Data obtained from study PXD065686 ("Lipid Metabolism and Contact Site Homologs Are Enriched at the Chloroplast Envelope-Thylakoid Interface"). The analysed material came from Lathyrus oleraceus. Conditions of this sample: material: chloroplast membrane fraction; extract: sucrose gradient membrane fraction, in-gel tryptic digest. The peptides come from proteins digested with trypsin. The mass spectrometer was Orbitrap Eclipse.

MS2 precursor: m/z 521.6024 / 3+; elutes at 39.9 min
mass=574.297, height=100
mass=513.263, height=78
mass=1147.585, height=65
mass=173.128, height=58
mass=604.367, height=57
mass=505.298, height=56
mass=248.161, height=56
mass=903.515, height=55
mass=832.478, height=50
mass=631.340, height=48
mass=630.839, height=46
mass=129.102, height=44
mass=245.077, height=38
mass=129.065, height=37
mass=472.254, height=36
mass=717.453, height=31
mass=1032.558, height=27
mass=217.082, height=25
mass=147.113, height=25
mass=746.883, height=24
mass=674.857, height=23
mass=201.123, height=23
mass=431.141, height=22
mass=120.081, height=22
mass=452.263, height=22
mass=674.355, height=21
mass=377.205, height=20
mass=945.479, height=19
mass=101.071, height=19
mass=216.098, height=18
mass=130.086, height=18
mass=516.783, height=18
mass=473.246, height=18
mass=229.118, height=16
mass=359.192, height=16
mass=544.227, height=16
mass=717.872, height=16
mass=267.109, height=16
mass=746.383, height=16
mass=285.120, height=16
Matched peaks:
147.113 → y1 +K
248.161 → y2 +T
377.205 → y3 +E
505.298 → y4 +K
604.367 → y5 +V
717.453 → y6 +I
832.478 → y7 +D
903.515 → y8 +A
452.263 → y8^2
1032.558 → y9 +E
516.783 → y9^2
1147.585 → y10 +D
574.297 → y10^2
630.839 → y11^2 +I
674.355 → y12^2 +S
717.872 → y13^2 +S
746.383 → y14^2 +G
129.065 → b2 +AG
216.098 → b3 +S
129.102 → y1-H2O
130.086 → y1-NH3
359.192 → y3-H2O
285.120 → b4-H2O
101.071 → a2
173.128 → int. SI-CO
201.123 → int. SI
217.082 → int. DE-CO
229.118 → int. ID
245.077 → int. DE
431.141 → int. DEAD
631.340 → y11^2 iso1
674.857 → y12^2 iso1
746.883 → y14^2 iso1
Best hit: AGSSIDEADIVKETK (99%)
Elemental formula: C65H111N17O27
Explained intensity: 85%
Bond coverage: 14 of 14
Source protein: Translation elongation factor P/YeiP central domain-containing protein (KIW84_033927, A0A9D4Y1D4)
Location: 105-119
Protein's organism: Pisum sativum
Observed mass: 1561.785 Da
Order taken from the database: none